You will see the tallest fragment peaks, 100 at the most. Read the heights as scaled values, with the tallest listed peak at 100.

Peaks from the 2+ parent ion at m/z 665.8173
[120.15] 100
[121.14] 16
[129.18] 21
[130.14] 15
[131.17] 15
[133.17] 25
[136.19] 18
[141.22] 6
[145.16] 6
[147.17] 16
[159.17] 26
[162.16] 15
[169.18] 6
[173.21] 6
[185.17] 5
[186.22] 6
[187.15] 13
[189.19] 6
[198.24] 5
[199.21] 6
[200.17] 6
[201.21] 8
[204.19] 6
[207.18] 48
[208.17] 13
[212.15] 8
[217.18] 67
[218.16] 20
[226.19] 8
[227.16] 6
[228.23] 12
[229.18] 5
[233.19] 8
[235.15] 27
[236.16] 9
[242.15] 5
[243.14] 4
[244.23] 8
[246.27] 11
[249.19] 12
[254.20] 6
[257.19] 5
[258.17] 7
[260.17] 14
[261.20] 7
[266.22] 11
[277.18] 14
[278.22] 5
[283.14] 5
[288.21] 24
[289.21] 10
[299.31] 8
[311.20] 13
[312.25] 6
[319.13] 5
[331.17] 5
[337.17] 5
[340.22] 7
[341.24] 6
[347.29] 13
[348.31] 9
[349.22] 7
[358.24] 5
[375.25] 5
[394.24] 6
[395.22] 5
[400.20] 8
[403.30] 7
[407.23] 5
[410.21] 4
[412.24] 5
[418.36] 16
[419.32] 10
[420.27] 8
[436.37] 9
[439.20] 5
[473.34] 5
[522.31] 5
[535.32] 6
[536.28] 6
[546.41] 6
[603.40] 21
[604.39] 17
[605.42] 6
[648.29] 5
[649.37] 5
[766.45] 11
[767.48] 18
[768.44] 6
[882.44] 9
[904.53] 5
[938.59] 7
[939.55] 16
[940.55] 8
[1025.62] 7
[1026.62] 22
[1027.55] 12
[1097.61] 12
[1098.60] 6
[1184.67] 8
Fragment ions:
- y1+ +K, 147.17
- y2+ +V, 246.27
- y3+ +T, 347.29
- y4+ +A, 418.36
- y5+ +Q, 546.41
- y6+ +G, 603.40
- y7+ +Y, 766.45
- y9+ +GD, 938.59
- y10+ +S, 1025.62
- b2+ +FS, 235.15
- b12+, 1184.67
- y1-H2O+, 129.18
- y2-H2O+, 228.23
- b2-H2O+, 217.18
- b3-H2O+, 288.21
- b4-H2O+, 375.25
- b8-H2O+, 767.48
- a2+, 207.18
- Y immonium, 136.19
- b8-H2O+ 13C, 768.44
Rank 1: FSASGDYGQATVK
Reliability: 0.99
Error: -0.0 ppm; Bonds covered: 10 of 12; From protein: DNA sliding clamp PCNA (727275, A0A7M7G2W6)

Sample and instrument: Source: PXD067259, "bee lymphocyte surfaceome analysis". Sample source (organism): Apis mellifera. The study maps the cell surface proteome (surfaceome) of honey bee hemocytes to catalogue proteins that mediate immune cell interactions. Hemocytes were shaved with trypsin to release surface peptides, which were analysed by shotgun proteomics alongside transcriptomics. Sample conditions: material: hemocytes; extract: cell-surface tryptic shaving peptides. Digestion enzyme: trypsin. Spectra were recorded on Orbitrap Exploris 240 using HCD fragmentation. Fragment tolerance: 0.5 m/z.